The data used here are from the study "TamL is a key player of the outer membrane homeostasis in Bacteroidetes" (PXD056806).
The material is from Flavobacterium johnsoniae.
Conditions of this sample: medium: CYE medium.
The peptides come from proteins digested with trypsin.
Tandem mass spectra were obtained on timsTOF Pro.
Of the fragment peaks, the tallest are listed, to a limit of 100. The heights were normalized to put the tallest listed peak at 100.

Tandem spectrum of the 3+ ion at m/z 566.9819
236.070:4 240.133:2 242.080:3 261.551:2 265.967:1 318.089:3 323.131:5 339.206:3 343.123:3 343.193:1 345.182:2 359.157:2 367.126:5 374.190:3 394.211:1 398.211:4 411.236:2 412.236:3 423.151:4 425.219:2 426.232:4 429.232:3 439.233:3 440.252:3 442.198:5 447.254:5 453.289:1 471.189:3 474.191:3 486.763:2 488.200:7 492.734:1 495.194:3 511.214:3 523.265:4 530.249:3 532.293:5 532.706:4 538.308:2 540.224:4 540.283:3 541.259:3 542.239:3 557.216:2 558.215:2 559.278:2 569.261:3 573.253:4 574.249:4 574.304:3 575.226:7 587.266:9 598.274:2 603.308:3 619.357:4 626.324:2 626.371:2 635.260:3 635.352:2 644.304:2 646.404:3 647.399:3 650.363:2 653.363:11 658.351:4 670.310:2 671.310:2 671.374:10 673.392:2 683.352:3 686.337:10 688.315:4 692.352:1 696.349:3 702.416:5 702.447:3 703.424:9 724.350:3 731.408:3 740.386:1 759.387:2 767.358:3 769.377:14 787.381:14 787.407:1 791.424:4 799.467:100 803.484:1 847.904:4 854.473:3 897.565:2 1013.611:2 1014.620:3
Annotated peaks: 702.416 -> y7, 799.467 -> y8 +P, 1013.611 -> y10 +TI, 530.249 -> b5, 587.266 -> b6 +G, 686.337 -> b7 +V, 787.381 -> b8 +T, 343.193 -> y7-NH3^2, 791.424 -> y16-H2O^2, 569.261 -> b6-H2O, 769.377 -> b8-H2O, 559.278 -> a6, 759.387 -> a8, 339.206 -> int. IPGA, 359.157 -> int. DSGV, 439.233 -> int. PGANV
Proposed peptide: VLDDSGVTIPGANVTLK, very likely
Calculated monoisotopic mass: 1697.9200 Da; Error: +2.3 ppm; Explained intensity: 41%; Cleavages seen: 6 of 16; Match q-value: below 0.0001; Protein's organism: Flavobacterium johnsoniae; Neutral mass: 1697.924 Da